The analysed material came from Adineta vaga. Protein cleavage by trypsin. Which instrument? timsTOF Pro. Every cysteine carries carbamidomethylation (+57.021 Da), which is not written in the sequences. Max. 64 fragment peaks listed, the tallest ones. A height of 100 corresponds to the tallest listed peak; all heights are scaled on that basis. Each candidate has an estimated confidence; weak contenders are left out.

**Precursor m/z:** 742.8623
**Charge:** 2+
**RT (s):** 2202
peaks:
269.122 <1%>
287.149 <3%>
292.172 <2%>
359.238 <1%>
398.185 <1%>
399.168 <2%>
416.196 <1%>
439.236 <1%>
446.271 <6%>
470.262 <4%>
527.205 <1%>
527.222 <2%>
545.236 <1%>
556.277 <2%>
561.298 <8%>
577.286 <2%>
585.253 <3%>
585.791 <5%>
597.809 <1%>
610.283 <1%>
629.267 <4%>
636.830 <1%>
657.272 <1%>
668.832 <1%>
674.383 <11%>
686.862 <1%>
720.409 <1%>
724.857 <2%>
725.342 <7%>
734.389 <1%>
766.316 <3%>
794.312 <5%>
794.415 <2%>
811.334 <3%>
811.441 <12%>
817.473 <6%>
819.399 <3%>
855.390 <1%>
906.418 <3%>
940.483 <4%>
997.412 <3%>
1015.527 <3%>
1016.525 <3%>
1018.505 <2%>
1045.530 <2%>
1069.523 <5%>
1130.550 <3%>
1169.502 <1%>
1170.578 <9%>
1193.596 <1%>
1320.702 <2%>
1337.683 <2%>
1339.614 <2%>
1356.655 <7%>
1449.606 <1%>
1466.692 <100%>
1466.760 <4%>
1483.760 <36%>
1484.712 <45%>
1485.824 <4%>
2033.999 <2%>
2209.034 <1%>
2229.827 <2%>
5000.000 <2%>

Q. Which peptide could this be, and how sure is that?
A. QWTEEHIDSIAR
How sure: 0.99

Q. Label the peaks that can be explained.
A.
m/z 1484.712: precursor
m/z 811.441: y7
m/z 674.383: y6
m/z 1170.578: y10
m/z 561.298: y5
m/z 1356.655: y11
m/z 446.271: y4
m/z 585.791: y10++
m/z 1069.523: y9
m/z 794.312: b6-NH3
m/z 940.483: y8
m/z 287.149: a2
m/z 811.334: b6
m/z 906.418: b7-H2O
m/z 399.168: b3-NH3
m/z 527.222: b4-H2O
m/z 794.415: y7-NH3
m/z 416.196: b3
m/z 545.236: b4
m/z 359.238: y3
m/z 398.185: b3-H2O

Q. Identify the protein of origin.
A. Dynein heavy chain, cytosolic (JYZ213_LOCUS13041, A0A814CWX0, Adineta steineri), residues 2960 to 2971 (shared; other genes: 5).

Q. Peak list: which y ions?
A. y3, y4, y5, y6, y7, y8, y9, y10 and y11.

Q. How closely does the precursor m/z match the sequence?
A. The calculated value is m/z 742.8601, and the resulting error is +3.0 ppm.

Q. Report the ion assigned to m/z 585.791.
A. The peak at m/z 585.791 is assigned to y10++, which represents the last 10 residues (TEEHIDSIAR), charge 2+.